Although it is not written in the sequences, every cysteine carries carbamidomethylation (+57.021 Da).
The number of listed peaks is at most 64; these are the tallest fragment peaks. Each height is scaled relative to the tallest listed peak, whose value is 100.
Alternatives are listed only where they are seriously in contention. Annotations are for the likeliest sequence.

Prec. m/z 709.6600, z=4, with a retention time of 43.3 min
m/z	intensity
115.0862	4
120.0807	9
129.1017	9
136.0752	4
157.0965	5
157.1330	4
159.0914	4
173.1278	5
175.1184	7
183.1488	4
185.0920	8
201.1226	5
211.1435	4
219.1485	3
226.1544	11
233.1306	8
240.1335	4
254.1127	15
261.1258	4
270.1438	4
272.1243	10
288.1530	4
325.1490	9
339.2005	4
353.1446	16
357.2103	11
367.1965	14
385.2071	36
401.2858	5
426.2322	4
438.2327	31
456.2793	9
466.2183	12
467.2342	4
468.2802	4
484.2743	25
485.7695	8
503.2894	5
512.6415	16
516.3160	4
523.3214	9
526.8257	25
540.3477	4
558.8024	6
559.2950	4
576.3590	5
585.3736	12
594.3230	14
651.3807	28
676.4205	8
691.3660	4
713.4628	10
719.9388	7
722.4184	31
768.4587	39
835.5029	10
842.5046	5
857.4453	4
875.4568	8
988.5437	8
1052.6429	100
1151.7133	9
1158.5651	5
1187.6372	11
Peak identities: 175.12 is y1+ | 585.37 is y5+ | 713.46 is y6+ | 842.50 is y7+ | 1052.64 is y9+ | 526.83 is y9++ | 1151.71 is y10+ | 576.36 is y10++ | 676.42 is y12++ | 719.94 is y13++ | 768.46 is y14++ | 512.64 is y14+++ | 353.14 is b4+ | 875.46 is b9+ | 438.23 is b9++ | 988.54 is b10+ | 558.80 is b11++ | 1187.64 is b12+ | 594.32 is b12++ | 857.45 is b9-H2O+ | 485.77 is b10-H2O++ | 325.15 is a4+ | 157.10 is internal-PS-CO | 173.13 is internal-SL-CO | 183.15 is internal-PL-CO | 185.09 is internal-PS | 201.12 is internal-SL | 211.14 is internal-PL | 226.15 is internal-PK | 254.11 is internal-PSS-H2O | 270.14 is internal-SSL-H2O | 272.12 is internal-PSS | 288.15 is internal-SSL | 385.21 is internal-LPSS | 426.23 is internal-PSLQ | 468.28 is internal-PLEK | 484.27 is internal-PSSLV | 523.32 is internal-PKPSL | 651.38 is internal-PKPSLQ
Peptide call: (-17.03)-QSGPLPKPSLQALPSSLVPLEKPVTLR (probable)
Modified residues: cyclisation to pyroglutamate on the N-terminus; Chemical formula: C130H219N33O37; Monoisotopic mass: 2834.6270 Da; Mass error: -5.7 ppm; Explained intensity: 75%; From protein: Platelet glycoprotein VI (GP6, Q9HCN6); Observed mass: 2834.611 Da

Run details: Sample from Homo sapiens. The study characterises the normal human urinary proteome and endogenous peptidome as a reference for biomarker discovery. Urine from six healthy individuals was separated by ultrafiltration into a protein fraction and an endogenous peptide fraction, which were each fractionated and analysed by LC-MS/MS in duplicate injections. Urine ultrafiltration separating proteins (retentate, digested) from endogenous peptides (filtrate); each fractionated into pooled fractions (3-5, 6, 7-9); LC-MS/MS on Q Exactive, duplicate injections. Experimental condition: material: urine; clinical group: healthy; extract: protein fraction (ultrafiltration retentate, digested); fraction: fraction 3-5; method: LC-MS/MS, Q Exactive. Dissociation method: HCD.